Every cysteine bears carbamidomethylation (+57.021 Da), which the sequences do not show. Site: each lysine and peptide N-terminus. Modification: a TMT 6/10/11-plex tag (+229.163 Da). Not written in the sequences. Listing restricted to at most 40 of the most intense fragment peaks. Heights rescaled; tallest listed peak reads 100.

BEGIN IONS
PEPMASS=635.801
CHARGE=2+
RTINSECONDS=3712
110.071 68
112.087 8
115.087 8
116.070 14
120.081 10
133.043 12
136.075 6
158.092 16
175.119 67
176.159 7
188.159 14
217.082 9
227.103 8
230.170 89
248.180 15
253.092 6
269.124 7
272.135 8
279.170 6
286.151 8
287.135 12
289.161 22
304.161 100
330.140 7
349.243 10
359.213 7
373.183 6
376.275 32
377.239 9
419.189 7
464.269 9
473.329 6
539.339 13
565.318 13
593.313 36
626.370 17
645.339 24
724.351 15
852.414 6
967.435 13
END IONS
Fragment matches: 112.09 -> immonium R-NH3, 120.08 -> immonium F, 158.09 -> y1-NH3, 175.12 -> y1, 217.08 -> SE internal, 230.17 -> tag ion, 286.15 -> y2-H2O, 287.14 -> y2-NH3, 304.16 -> y2, 349.24 -> a1, 377.24 -> b1, 419.19 -> y3, 464.27 -> b2, 565.32 -> a3, 593.31 -> b3, 724.35 -> b4, 852.41 -> b5, 967.44 -> b6
Peptide call: FSEMQN(+0.98)ER
Conf.: 0.99
Modifications: deamidation on N6; Formula: C50[13C]4H84N13[15N]O19S; Matched intensity: 58%; Bonds covered: 7 of 7; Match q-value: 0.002; From protein: Poly(A) RNA polymerase, mitochondrial (MTPAP, Q9NVV4); Organism: Homo sapiens

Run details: The origin of the sample is Homo sapiens. Protein digestion was performed with trypsin. The instrument used was Q Exactive.